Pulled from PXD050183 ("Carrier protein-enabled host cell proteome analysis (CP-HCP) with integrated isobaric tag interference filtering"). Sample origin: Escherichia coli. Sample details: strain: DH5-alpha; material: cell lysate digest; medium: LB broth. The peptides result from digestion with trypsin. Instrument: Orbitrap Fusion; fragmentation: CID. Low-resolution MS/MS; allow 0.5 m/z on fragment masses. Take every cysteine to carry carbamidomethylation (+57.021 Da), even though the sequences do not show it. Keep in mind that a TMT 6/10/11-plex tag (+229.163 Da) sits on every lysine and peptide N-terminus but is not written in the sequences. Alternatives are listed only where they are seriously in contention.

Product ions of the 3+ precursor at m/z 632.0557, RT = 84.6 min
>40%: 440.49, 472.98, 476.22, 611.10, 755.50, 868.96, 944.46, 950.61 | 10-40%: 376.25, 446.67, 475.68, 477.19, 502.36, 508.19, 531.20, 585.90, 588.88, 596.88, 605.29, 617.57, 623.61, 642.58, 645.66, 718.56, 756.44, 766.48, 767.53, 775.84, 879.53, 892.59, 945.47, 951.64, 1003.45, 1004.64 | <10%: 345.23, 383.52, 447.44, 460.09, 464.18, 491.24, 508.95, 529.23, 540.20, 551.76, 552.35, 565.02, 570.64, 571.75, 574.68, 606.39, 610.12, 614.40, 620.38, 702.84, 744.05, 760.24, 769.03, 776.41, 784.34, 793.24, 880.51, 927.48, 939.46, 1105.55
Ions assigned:
ion	m/z
y6++	472.98
y6	944.46
b7++	440.49
b8	950.61
b8++	476.22
y6 13C	945.47
b8 13C	951.64
b6	766.48
y3	605.29
b7	879.53
b6 13C	767.53
y7++	508.19
b11++	645.66
y1	376.25
b10++	588.88
b13++	760.24
b7 13C	880.51
y2	491.24
y8++	565.02
y6-NH3	927.48
Top candidate: VVVPAAIAPEINDK
Confidence: high, 99%
Could also be: none
Chemical formula: C81[13C]8H150N18[15N]2O24; Calculated monoisotopic mass: 1893.1341 Da; Mass error: +5.9 ppm; Share of listed intensity explained: 44%; Bond coverage: 7 of 13; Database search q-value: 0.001; Precursor neutral mass: 1893.145 Da